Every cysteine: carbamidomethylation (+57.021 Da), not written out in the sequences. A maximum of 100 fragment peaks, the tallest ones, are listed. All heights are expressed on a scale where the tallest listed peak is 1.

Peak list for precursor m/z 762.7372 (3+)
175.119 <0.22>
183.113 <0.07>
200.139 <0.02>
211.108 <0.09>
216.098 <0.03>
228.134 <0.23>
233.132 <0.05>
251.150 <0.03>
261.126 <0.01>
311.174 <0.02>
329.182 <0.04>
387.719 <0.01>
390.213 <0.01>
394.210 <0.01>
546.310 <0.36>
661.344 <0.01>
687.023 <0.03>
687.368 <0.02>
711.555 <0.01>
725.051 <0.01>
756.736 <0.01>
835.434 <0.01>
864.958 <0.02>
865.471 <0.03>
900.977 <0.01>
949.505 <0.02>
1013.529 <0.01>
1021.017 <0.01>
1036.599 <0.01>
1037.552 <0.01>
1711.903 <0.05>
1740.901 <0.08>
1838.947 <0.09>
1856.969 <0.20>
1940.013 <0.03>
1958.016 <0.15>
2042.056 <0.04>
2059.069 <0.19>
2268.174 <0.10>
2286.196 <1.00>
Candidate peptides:
#1 LNTTGAASIRPGEMLIDSAGRR [90%]
Modifications: none
Calculated monoisotopic mass: 2285.1910 Da
Precursor error: -0.5 ppm
Cleavages seen: 8 of 21
Neutral mass: 2285.190 Da
Order taken from the database: L1-N2, G5-A6, A7-L15, S18-R21
Peak assignments:
175.119 → y1
200.139 → a2
211.108 → b2-NH3
216.098 → int(NT)
228.134 → b2
311.174 → b3-H2O
329.182 → b3
387.719 → y7++
546.310 → y5
661.344 → y6
756.736 → precursor-H2O+++
864.958 → y16++
1021.017 → y20-H2O++
1711.903 → y16-NH3
1740.901 → b17
1838.947 → y18-H2O
1856.969 → y18
1940.013 → y19-H2O
1958.016 → y19
2042.056 → y20-NH3
2059.069 → y20
2286.196 → precursor

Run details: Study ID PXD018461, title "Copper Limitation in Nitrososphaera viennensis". The sample was sourced from Nitrososphaera viennensis EN76. The sample: strain: EN76; material: cells; treatment: copper limitation (TETA chelator); time: 13 days; extract: TRIzol protein extract. Protein cleavage by trypsin. Source instrument: Q Exactive Plus. Fragment m/z values are singly charged equivalents where a charge could be assigned, and as recorded otherwise.